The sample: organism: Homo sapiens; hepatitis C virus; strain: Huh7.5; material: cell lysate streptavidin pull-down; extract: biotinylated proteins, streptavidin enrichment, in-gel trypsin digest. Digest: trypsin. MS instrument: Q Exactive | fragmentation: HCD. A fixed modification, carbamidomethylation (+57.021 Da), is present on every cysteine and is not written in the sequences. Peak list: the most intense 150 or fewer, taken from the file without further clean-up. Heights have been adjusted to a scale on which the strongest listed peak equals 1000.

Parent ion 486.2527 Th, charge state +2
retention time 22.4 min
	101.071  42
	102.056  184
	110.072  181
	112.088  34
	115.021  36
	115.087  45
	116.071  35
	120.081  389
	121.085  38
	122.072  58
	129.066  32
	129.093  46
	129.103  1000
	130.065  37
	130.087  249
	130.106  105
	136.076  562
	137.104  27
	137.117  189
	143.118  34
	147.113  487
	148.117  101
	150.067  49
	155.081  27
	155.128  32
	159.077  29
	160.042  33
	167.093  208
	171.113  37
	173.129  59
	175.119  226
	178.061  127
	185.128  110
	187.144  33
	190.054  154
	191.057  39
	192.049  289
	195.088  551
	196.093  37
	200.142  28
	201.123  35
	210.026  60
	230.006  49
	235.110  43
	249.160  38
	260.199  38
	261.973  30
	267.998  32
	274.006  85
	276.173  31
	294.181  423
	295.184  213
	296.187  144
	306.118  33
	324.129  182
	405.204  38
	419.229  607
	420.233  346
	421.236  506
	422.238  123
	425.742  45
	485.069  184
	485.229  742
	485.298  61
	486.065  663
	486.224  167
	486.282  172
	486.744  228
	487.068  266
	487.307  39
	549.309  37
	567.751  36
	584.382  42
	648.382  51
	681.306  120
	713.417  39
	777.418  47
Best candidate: GHEVAAM(ox)LK
Confidence: 0.98
PTMs: oxidation on M7; Theoretical neutral mass: 970.4906 Da; Intensity explained: 30%; Bonds covered: 5 of 8; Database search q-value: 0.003; Source protein: Dyslexia-associated protein KIAA0319-like protein (KIAA0319L, Q8IZA0); Position in protein: 856-864
Peak annotations: y1 (147.113); y2 (260.199); y5 (549.309); y6 (648.382); y7 (777.418); b2 (195.088); b3 (324.129); y1-H2O (129.103); y1-NH3 (130.087); y6-CH4SO (584.382); y7-CH4SO (713.417); b3-H2O (306.118); a2 (167.093); imm(E) (102.056); imm(H) (110.072); y1-H2O iso1 (130.106); y1 iso1 (148.117); b2 iso1 (196.093)